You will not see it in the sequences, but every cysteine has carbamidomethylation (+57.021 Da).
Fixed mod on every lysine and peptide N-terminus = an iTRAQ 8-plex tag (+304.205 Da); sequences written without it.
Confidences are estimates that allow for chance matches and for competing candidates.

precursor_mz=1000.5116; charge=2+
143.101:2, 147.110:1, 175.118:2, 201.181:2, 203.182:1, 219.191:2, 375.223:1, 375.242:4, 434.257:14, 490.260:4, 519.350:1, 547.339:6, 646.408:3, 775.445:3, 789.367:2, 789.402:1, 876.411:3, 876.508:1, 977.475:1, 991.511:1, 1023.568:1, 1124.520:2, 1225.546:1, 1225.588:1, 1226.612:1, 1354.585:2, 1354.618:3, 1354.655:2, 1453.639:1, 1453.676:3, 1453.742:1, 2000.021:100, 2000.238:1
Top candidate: EIVETFTSPSDDLSR - confident, 99%
Mods: only the fixed ones; Elemental formula: C79[13C]7H138N21[15N]O32; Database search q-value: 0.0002; Measured neutral mass: 1999.009 Da
Fragment matches:
143.101:2 = unassigned, 147.110:1 = unassigned, 175.118:2 = y1, 201.181:2 = unassigned, 203.182:1 = unassigned, 219.191:2 = unassigned, 375.223:1 = unassigned, 375.242:4 = y3, 434.257:14 = b1, 490.260:4 = y4, 519.350:1 = a2, 547.339:6 = b2, 646.408:3 = b3, 775.445:3 = b4, 789.367:2 = y7, 789.402:1 = unassigned, 876.411:3 = y8, 876.508:1 = b5, 977.475:1 = unassigned, 991.511:1 = prec-18^2+, 1023.568:1 = b6, 1124.520:2 = y10, 1225.546:1 = unassigned, 1225.588:1 = y11, 1226.612:1 = unassigned, 1354.585:2 = unassigned, 1354.618:3 = y12, 1354.655:2 = unassigned, 1453.639:1 = unassigned, 1453.676:3 = y13, 1453.742:1 = unassigned, 2000.021:100 = prec, 2000.238:1 = unassigned

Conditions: The material is from Arachis hypogaea. Experimental condition: run type: fraction series; material: shell; extract: high-pH reversed-phase peptide fraction; itraq channels: mixed treatment conditions. The digestion used trypsin. Instrument for these spectra: TripleTOF 5600.